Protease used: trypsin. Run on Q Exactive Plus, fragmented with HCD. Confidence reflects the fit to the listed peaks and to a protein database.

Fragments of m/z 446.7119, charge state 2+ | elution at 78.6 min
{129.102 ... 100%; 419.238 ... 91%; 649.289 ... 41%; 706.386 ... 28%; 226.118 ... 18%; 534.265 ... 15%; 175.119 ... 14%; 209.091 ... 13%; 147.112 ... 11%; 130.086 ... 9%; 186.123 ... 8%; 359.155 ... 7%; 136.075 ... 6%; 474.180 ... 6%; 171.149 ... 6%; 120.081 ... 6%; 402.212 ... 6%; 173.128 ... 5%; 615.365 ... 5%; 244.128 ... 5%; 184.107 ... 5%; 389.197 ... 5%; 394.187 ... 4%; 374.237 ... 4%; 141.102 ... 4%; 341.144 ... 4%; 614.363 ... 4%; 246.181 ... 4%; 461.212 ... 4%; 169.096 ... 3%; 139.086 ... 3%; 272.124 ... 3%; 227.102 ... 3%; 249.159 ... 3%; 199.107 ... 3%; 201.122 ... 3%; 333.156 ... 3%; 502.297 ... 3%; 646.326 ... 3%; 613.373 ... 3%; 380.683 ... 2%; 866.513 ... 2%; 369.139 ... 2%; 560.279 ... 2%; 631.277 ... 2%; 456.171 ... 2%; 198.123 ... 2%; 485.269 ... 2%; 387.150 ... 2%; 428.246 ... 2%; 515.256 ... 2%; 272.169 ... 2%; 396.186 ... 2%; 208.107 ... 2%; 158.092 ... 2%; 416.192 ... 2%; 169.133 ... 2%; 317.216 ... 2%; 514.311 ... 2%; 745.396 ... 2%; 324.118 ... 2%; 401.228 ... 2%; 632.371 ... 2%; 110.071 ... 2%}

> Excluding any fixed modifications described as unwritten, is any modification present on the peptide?
Nope.

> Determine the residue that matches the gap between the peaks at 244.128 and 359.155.
The separation is 115.027, consistent with aspartate (D) at residue mass 115.027.

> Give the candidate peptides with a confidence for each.
1. DKDDPFR - secure, 99%

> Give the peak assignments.
120.08	imm F
158.09	y1-NH3
175.12	y1
226.12	b2-H2O
227.10	b2-NH3
244.13	b2
341.14	b3-H2O
359.16	b3
380.68	y6-NH3^2+
389.20	y6^2+
401.23	y3-H2O
402.21	y3-NH3
419.24	y3
456.17	b4-H2O
474.18	b4
534.27	y4
631.28	y5-H2O
649.29	y5

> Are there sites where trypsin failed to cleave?
1 skipped, after K2.

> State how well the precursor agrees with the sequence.
The m/z calculates to 446.7116, so the error is +0.7 ppm.

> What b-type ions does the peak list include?
b2, b3 and b4.

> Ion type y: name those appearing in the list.
y1, y3, y4, y5 and y6.